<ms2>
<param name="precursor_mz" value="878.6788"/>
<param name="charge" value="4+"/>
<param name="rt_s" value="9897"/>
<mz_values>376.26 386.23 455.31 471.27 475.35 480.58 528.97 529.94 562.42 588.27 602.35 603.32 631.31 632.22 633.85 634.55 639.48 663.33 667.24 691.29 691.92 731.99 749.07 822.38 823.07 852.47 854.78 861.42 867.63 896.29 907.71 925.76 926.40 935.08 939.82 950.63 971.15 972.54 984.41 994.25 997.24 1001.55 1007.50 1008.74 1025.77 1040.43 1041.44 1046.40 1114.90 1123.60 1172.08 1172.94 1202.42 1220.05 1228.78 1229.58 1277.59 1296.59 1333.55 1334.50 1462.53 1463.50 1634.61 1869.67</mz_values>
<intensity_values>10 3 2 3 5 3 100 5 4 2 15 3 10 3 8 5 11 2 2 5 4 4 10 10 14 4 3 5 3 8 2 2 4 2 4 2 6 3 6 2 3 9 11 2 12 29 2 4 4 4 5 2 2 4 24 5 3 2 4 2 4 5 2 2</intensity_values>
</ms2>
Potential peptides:
1) (tmt)-AGLC(cam)PDEDDMEGDSFFDDPIPK(tmt)PEK(tmt) [0.99]
Elemental formula: C145[13C]12H238N31[15N]3O52S2
Calculated mass: 3510.6779 Da
Explained intensity: 56%
Protein match: Centrosomal protein 43 (CEP43, O95684)
Species: Homo sapiens
Measured neutral mass: 3510.686 Da
Residues the ladder does not order: A1-L3, P5-E7, P21-K22, P23-E24
Assigned peaks:
376.26 y1
602.35 y3
528.97 y5^2+
749.07 y9^2+
822.38 y10^2+
939.82 y12^2+
997.24 y13^2+
1025.77 y14^2+
471.27 b3
631.31 b4
972.54 b7
1202.42 b9
1333.55 b10
1462.53 b11
1634.61 b13
861.42 b14^2+
935.08 b15^2+
1123.60 b18^2+
1172.08 b19^2+
1228.78 b20^2+
852.47 b14-H2O^2+
603.32 y3 13C
632.22 b4 13C
1334.50 b10 13C
1463.50 b11 13C

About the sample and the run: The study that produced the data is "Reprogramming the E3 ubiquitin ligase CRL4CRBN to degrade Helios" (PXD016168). The sample was taken from Homo sapiens. Sample details: run type: fraction series; strain: Jurkat; material: cells; health: T-cell acute lymphoblastic leukemia cell line; time: 4 hours; tmt channels: vehicle (DMSO) x3, ALV1 1 µM, ALV2 1 µM; fraction: 1. Proteins were cut into peptides with trypsin. Precursors were fragmented using CID; instrument: Orbitrap Fusion Lumos. Low-resolution MS/MS; allow 0.5 m/z on fragment masses.